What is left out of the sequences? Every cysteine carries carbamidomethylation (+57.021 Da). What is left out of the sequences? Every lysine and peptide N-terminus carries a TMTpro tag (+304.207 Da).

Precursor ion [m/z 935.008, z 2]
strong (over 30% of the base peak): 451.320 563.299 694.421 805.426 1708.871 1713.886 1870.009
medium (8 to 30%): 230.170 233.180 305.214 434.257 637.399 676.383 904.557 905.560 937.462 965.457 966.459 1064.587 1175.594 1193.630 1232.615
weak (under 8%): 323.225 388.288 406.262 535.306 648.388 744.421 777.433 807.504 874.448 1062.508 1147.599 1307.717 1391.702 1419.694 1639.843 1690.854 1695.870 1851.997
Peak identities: 451.320 = y1, 637.399 = y2, 694.421 = y3, 807.504 = y4, 904.557 = y5, 1064.587 = y6, 1193.630 = y7, 434.257 = b1, 563.299 = b2, 676.383 = b3, 805.426 = b4, 965.457 = b5, 1062.508 = b6, 1175.594 = b7, 1232.615 = b8, 406.262 = a1, 535.306 = a2, 648.388 = a3, 777.433 = a4, 937.462 = a5, 1147.599 = a7, 305.214 = cleaved tag
Hits:
1) EEIECPLGWK | 0.99
Elemental formula: C72[13C]14H135N15[15N]4O24S | Theoretical neutral mass: 1867.9999 Da | Share of listed intensity explained: 54% | Bonds covered: 9 of 9 | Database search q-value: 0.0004 | Protein: Dysferlin (DYSF, A0A9F2N8G5) | Observed mass: 1868.001 Da

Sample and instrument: Sample source (organism): Python bivittatus. Conditions of this sample: material: heart ventricle tissue; mixed: pooled feeding timepoints (TMT multiplex). The protease here was trypsin. MS instrument: Q Exactive HF-X. Multiply charged fragments may be listed at their singly charged m/z, since the data were charge-deconvoluted.